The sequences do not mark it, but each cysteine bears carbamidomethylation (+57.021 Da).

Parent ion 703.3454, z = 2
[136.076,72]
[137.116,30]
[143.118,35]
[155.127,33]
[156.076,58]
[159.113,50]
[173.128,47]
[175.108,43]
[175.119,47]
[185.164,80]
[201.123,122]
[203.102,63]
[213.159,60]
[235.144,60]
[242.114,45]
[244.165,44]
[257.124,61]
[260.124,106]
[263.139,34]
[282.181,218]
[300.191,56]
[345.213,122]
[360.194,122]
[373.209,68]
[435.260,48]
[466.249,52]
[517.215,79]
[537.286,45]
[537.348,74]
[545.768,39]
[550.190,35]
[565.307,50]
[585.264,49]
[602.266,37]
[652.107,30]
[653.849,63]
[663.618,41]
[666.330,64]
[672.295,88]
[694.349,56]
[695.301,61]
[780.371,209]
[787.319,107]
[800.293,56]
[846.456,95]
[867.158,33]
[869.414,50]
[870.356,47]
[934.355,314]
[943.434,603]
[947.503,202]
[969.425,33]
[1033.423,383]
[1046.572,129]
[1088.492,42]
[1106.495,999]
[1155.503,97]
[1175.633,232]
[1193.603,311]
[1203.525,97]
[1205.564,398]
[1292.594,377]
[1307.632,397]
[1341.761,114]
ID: ISVYYNEASSHK(+8.01) (99%)
Modified residues: a heavy SILAC label on K12
Chemical formula: C56[13C]6H92N14[15N]2O21
Monoisotopic mass: 1404.6765 Da
Mass error: -0.2 ppm
Intensity explained: 44%
Backbone bonds with an ion: 9 of 11
Protein match: Tubulin beta-3 chain (TUBB3, Q13509)
Organism: Homo sapiens
Annotated peaks:
- 136.08: imm(Y)
- 137.12: y(1)-H2O
- 155.13: y(1)
- 173.13: a(2)
- 201.12: b(2)
- 235.14: int(VY-CO)
- 263.14: int(VY)
- 282.18: b(3)-H2O
- 300.19: b(3)
- 466.25: y(4)
- 537.29: y(5)
- 666.33: y(6)
- 780.37: y(7)
- 943.43: y(8)
- 1088.49: y(9)-H2O
- 1106.50: y(9)
- 1205.56: y(10)
- 1292.59: y(11)

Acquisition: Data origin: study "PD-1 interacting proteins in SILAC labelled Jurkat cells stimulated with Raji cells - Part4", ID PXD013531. Taxonomy: Homo sapiens. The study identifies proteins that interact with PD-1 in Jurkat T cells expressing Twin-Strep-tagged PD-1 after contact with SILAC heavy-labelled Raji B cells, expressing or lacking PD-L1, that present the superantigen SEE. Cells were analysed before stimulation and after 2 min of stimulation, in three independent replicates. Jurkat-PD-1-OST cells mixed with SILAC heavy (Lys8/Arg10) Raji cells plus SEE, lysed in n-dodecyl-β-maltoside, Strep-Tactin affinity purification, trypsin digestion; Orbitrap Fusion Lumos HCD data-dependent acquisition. Sample conditions: strain: Jurkat T cells with heavy-labelled Raji B cells; material: PD-1-OST affinity-purified complexes from cell lysate; extract: Strep-Tactin affinity purification. Enzyme: trypsin. Instrument: Orbitrap Fusion Lumos. Fragments with a clear isotope pattern were recalculated as singly charged ions.